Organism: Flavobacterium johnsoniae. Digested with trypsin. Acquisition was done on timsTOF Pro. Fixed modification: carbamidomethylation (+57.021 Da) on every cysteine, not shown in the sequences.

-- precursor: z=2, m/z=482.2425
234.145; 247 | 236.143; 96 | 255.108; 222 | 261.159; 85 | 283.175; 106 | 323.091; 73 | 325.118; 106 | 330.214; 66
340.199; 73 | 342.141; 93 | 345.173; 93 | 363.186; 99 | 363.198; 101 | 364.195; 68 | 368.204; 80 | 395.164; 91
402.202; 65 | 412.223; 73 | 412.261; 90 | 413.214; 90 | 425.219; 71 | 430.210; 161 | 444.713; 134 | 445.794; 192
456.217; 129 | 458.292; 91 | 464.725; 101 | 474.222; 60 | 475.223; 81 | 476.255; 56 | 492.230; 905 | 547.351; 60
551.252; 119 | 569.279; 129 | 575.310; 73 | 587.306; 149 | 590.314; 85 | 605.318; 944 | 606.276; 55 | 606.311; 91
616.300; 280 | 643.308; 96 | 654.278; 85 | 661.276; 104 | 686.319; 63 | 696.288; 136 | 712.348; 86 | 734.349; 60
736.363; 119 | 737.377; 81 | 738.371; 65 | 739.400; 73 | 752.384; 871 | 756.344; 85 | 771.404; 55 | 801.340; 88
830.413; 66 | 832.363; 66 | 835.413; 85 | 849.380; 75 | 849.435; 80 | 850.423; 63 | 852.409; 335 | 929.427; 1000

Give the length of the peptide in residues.
Length: 8 residues.

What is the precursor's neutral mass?
By the relation M = (m/z − 1.00728) × 2, M is 962.470 Da.

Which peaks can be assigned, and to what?
y2 = 234.145 | y3 = 363.186 | y4 = 492.230 | y5 = 605.318 | y6 = 752.384 | y7 = 849.435 | y7++ = 425.219 | y3-H2O = 345.173 | y4-H2O = 474.222 | y5-H2O = 587.306 | b3-NH3 = 342.141 | internal PFIEE = 616.300

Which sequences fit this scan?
{"NPFIEESK": 0.99}

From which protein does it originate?
Quinol:cytochrome C oxidoreductase (BKM63_09195, A0A1J7BWI5), residues 453 to 460; the same sequence is also encoded elsewhere (other genes: 1).